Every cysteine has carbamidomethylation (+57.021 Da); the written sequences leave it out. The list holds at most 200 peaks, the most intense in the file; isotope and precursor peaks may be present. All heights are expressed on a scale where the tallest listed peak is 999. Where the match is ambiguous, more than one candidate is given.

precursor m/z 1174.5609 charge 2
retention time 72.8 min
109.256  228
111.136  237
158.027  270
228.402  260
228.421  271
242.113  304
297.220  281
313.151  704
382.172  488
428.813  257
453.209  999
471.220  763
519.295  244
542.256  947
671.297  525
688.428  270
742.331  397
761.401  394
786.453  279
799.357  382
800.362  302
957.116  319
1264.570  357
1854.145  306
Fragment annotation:
761.401  y7
1264.570  y12
242.113  b3 +(fo)-AAA
313.151  b4 +A
471.220  b6 +SA
542.256  b7 +A
671.297  b8 +E
742.331  b9 +A
799.357  b10 +G
382.172  b5-H2O
453.209  b6-H2O
800.362  b10 isotope
Sequences that fit:
* (fo)-AAAASAAEAGIATTGTEDSDDALLK | tentative
Measured neutral mass: 2347.107 Da

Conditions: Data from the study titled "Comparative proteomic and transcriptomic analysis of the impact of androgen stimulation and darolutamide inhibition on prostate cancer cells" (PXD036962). Organism: Homo sapiens. Sample conditions: strain: VCaP; material: prostate cancer cell line. Enzymatic digestion was performed using trypsin. MS instrument: Q Exactive Plus | fragmentation: HCD.